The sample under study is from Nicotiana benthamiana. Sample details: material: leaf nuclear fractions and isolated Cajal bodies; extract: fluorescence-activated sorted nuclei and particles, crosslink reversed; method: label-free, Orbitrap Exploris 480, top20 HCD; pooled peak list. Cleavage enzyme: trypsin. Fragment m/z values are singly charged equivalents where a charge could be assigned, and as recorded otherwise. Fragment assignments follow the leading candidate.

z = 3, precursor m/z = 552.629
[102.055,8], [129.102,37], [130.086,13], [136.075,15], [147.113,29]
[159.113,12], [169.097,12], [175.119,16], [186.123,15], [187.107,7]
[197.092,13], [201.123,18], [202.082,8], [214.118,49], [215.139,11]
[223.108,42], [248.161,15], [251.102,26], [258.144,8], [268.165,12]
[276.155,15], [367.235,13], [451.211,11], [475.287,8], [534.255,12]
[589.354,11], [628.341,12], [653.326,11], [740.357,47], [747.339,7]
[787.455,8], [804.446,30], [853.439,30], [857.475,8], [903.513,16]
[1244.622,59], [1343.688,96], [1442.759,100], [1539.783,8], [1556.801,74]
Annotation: y1 +K (147.113) | y2 +T (248.161) | y4 +LN (475.287) | y11 (1244.622) | y12 +V (1343.688) | y13 +V (1442.759) | y14 +N (1556.801) | b2 +VN (214.118) | y1-H2O (129.102) | y1-NH3 (130.086) | y14-NH3 (1539.783) | b2-NH3 (197.092) | a2 (186.123) | internal-PA (169.097) | internal-SN (202.082) | immonium E (102.055)
Sequence: VNVVERPASNDLNTK
Reliability: 99%
Other contenders: -
Calculated monoisotopic mass: 1654.8638 Da
Intensity explained: 58%
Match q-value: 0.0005
From protein: DNA (cytosine-5-)-methyltransferase (CMT2, A0A0N9DV57)
Residues: 338-352
Observed mass: 1654.865 Da